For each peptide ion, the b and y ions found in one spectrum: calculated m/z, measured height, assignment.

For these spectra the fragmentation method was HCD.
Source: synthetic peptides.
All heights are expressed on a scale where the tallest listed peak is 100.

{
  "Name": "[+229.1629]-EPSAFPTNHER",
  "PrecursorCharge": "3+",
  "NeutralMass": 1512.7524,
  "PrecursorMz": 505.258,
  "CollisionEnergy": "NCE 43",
  "peakList": [[175.119, 32, "y1"], [221.114, 4, "y3++"], [278.135, 2, "y4++"], [304.162, 12, "y2"], [328.659, 3, "y5++"], [359.213, 100, "b1"], [377.186, 10, "y6++"], [441.220, 16, "y3"], [456.266, 10, "b2"], [543.298, 73, "b3"], [555.263, 23, "y4"], [614.335, 84, "b4"], [656.311, 36, "y5"], [753.364, 58, "y6"], [761.403, 9, "b5"], [900.432, 2, "y7"]]
}

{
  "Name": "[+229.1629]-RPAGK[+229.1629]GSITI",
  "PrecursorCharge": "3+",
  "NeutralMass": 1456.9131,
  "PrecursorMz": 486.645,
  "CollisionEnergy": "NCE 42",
  "peakList": [[132.102, 63, "y1"], [193.639, 27, "b1++"], [233.150, 100, "y2"], [242.166, 3, "b2++"], [277.684, 2, "b3++"], [306.195, 4, "b4++"], [386.271, 50, "b1"], [483.324, 3, "b2"], [484.824, 13, "b5++"], [513.335, 26, "b6++"], [536.832, 16, "y9++"], [554.361, 7, "b3"], [556.851, 73, "b7++"], [611.383, 21, "b4"], [613.393, 18, "b8++"], [663.917, 4, "b9++"], [904.567, 4, "y7"], [975.604, 2, "y8"], [1072.656, 11, "y9"]]
}

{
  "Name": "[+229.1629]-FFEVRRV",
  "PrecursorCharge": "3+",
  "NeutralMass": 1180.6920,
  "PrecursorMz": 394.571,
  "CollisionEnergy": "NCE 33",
  "peakList": [[215.648, 55, "y3++"], [265.182, 100, "y4++"], [274.187, 6, "y2"], [377.239, 41, "b1"], [403.238, 6, "y6++"], [430.288, 2, "y3"], [454.763, 4, "b5++"], [524.307, 32, "b2"], [653.350, 37, "b3"]]
}

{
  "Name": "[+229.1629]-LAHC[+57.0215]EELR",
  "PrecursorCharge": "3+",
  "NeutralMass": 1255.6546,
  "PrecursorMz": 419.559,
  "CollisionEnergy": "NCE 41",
  "peakList": [[175.119, 45, "y1"], [276.179, 4, "b3++"], [288.203, 37, "y2"], [343.254, 100, "b1"], [414.291, 94, "b2"], [417.246, 10, "y3"], [546.288, 9, "y4"], [551.350, 11, "b3"], [706.319, 20, "y5"]]
}